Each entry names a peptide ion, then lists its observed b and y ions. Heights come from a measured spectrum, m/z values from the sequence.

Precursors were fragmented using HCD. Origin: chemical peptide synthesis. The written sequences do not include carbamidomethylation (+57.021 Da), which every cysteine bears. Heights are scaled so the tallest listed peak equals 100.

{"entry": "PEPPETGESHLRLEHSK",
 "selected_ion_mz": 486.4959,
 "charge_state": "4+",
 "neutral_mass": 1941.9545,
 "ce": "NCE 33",
 "MZ": [227.103,324.155,646.839,697.363,572.960,553.807,810.410,234.145,421.208,540.609,550.251,618.328,761.884,371.204,147.113,510.291,369.540,882.516,441.761,769.432,431.562,708.320,465.244,613.330,340.530,500.246,1106.607,786.886,524.927,651.298,508.258,1019.574,1292.671,385.219,444.218,1393.718],
 "rel_int": [100,97,81,68,55,46,46,37,36,34,26,23,21,20,20,15,10,8,8,7,6,6,5,4,4,4,3,3,2,2,2,2,2,1,1,1],
 "ann": ["b2","b3","y11 2+","y12 2+","y15 3+","y9 2+","y14 2+","y2","b4","y14 3+","b5","y10 2+","y13 2+","y3","y1","y8 2+","y9 3+","y7","y7 2+","y6","y11 3+","b7","y12 3+","y5","y8 3+","y4","y9","b14 2+","b14 3+","b6","y13 3+","y8","y11","y6 2+","b12 3+","y12"]}

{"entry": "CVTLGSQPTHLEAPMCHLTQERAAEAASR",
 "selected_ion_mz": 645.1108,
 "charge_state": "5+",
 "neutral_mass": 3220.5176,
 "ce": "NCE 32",
 "MZ": [260.106,595.300,826.065,914.433,916.770,651.842,609.958,720.371,361.154,800.386,760.032,175.119,1014.473,1071.015,949.952,480.583,633.637,865.907,404.225,714.346,604.305,533.927,793.715,675.342,416.225,676.651,1139.544,1238.595,954.464,531.260,544.776,474.238,262.151],
 "rel_int": [100,97,91,90,88,82,78,72,64,55,49,46,44,35,29,25,24,23,20,20,16,15,15,14,13,12,11,11,10,6,6,4,4],
 "ann": ["b2","y11 2+","y22 3+","y16 2+","y25 3+","y12 2+","y16 3+","y13 2+","b3","y14 2+","y20 3+","y1","y18 2+","y19 2+","y17 2+","y13 3+","y17 3+","y15 2+","y4","y19 3+","y6","y14 3+","y21 3+","y7","y8 2+","y18 3+","y20 2+","y22 2+","y26 3+","b5","y10 2+","b4","y2"]}

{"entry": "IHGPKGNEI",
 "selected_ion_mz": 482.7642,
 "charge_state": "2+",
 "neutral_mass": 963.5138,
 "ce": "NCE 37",
 "MZ": [251.150,714.378,426.222,132.102,308.172,657.357,560.304,417.217,851.437,704.384,833.426,590.341,261.145],
 "rel_int": [100,68,43,23,20,19,14,11,10,8,7,4,2],
 "ann": ["b2","y7","y8 2+","y1","b3","y6","y5","b8 2+","y8","b7","b8","b6","y2"]}

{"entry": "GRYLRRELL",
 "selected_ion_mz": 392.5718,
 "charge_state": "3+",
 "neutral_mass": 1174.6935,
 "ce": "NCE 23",
 "MZ": [481.793,132.102,530.330,401.743,400.261,323.693,245.186,466.265,214.130,343.719,377.193,522.807],
 "rel_int": [100,57,33,24,16,11,10,9,8,7,6,5],
 "ann": ["y7 2+","y1","y4","b6 2+","y6 2+","b5 2+","y2","b7 2+","b2","y5 2+","b3","b8 2+"]}

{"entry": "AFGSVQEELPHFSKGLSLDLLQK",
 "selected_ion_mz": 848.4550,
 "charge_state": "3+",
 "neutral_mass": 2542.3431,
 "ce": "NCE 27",
 "MZ": [1041.565,1163.126,791.951,977.536,219.113,1091.099,913.015,501.340,276.134,363.166,986.588,1134.615,275.171,816.483,147.113,1582.895,601.361,743.425],
 "rel_int": [100,77,73,56,44,29,24,23,23,19,15,15,13,12,11,10,9,9],
 "ann": ["y18 2+","y21 2+","y14 2+","y17 2+","b2","y19 2+","y16 2+","y4","b3","b4","y9","y20 2+","y2","y7","y1","y14","y11 2+","y13 2+"]}

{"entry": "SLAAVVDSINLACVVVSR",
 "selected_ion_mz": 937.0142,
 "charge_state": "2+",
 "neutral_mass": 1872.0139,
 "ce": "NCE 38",
 "MZ": [1332.694,1431.762,1017.551,1217.667,343.198,790.424,272.160,175.119,201.123,1130.635,262.151,903.508,719.387,361.219,1530.831,442.266,460.288],
 "rel_int": [100,95,73,65,57,50,41,35,27,26,26,24,23,21,20,16,16],
 "ann": ["y12","y13","y9","y11","b4","y7","b3","y1","b2","y10","y2","y8","y6","y3","y14","b5","y4"]}

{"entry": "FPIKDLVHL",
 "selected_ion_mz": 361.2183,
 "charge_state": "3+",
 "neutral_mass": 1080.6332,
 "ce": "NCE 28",
 "MZ": [467.790,724.435,269.161,596.340,419.263,837.519,362.721,368.229,481.313,132.102,245.128,358.213,475.777,301.171,714.419,813.487,601.334],
 "rel_int": [100,82,76,32,21,21,17,16,11,10,7,2,2,2,2,2,1],
 "ann": ["y8 2+","y6","y2","y5","y7 2+","y7","y6 2+","y3","y4","y1","b2","b3","b8 2+","b5 2+","b6","b7","b5"]}

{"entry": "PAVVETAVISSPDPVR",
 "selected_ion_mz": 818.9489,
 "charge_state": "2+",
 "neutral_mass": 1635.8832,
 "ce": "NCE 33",
 "MZ": [268.166,169.097,371.240,870.468,757.384,1270.664,1141.621,969.536,1040.573,1369.732,367.234,496.277,668.361,670.352,175.119,583.320,767.430,597.324,1468.801,1539.838],
 "rel_int": [100,96,85,43,36,36,34,33,29,28,25,21,17,15,15,12,10,9,6,3],
 "ann": ["b3","b2","y3","y8","y7","y12","y11","y9","y10","y13","b4","b5","b7","y6","y1","y5","b8","b6","y14","y15"]}

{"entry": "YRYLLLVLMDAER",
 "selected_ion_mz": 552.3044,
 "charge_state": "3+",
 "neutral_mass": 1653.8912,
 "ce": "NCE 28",
 "MZ": [621.266,734.350,921.556,822.487,490.226,709.403,833.419,375.199,1034.640,461.281,596.319,175.119,411.747,367.679,311.137,946.503,417.213,304.162],
 "rel_int": [100,85,78,77,60,43,23,22,14,12,9,9,8,8,6,6,2,2],
 "ann": ["y5","y6","b7","b6","y4","b5","y7","y3","b8","b7 2+","b4","y1","b6 2+","y6 2+","y5 2+","y8","y7 2+","y2"]}

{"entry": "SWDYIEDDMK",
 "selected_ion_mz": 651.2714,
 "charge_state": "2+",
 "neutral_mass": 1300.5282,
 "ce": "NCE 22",
 "MZ": [1028.424,274.119,389.146,913.397,637.250,750.334,552.209,508.207,607.755,665.293,278.153,147.113,393.180,1024.389,794.336,1155.430,909.362],
 "rel_int": [100,62,32,31,26,26,12,6,6,5,4,2,2,2,2,1,1],
 "ann": ["y8","b2","b3","y7","y5","y6","b4","y4","y9 2+","b5","y2","y1","y3","b8","b6","b9","b7"]}

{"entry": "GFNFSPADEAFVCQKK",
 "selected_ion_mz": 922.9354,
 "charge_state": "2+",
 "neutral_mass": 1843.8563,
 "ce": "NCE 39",
 "MZ": [205.097,563.297,319.140,662.365,275.208,1292.630,809.434,880.471,466.208,147.113,1124.541,403.266,1009.514,553.241,1195.578,1379.662,646.819],
 "rel_int": [100,88,68,43,36,35,28,23,18,17,16,16,15,14,9,9,5],
 "ann": ["b2","y4","b3","y5","y2","y11","y6","y7","b4","y1","y9","y3","y8","b5","y10","y12","y11 2+"]}

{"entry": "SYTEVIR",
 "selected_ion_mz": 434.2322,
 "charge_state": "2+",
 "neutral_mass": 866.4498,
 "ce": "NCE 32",
 "MZ": [617.362,516.314,387.271,175.119,251.103,288.203,780.425,352.150],
 "rel_int": [100,25,23,17,10,7,2,2],
 "ann": ["y5","y4","y3","y1","b2","y2","y6","b3"]}